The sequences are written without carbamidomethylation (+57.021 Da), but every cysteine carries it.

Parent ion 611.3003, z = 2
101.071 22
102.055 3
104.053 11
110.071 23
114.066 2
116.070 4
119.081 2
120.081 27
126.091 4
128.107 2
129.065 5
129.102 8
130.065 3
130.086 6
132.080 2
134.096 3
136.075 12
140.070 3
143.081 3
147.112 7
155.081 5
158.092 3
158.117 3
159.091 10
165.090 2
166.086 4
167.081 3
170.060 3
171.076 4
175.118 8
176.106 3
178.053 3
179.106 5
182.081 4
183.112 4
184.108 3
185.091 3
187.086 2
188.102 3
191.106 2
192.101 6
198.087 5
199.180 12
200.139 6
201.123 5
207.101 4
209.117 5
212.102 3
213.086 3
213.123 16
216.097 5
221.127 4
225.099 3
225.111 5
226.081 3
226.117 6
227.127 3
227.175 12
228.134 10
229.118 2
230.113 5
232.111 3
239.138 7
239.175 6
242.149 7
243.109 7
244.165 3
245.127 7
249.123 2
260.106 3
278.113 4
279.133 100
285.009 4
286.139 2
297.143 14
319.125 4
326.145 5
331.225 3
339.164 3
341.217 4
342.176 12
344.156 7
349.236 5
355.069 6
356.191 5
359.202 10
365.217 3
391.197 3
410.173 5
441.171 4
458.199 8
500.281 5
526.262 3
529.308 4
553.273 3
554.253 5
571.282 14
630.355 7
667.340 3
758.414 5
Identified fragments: imm Q = 101.071, imm M = 104.053, imm Y = 136.075, y_1 = 182.081, a_2 = 188.102, b_2-H2O = 198.087, b_2 = 216.097, y_2 = 279.133, b_3-H2O = 326.145, int. NLI = 341.217, b_3 = 344.156, int. QNL = 356.191, y_3 = 410.173, b_4-NH3 = 441.171, b_4 = 458.199, b_5-H2O = 553.273, b_5-NH3 = 554.253, b_5 = 571.282, b_6-NH3 = 667.340
Sequence: NTQNLIQMPY (0.90); or NTQNLLQMPY (0.05)
The I/L forms fit the peaks equally well.
Molecular formula: C53H84N14O17S
Error: +0.1 ppm
Intensity explained: 34%
Bonds covered: 7 of 9
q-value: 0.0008
Precursor neutral mass: 1220.586 Da

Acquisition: The sample was obtained from Rattus norvegicus. Recorded for this sample: method: nanoLC-MS/MS, data-dependent acquisition, label-free. Proteins were cut into peptides with trypsin.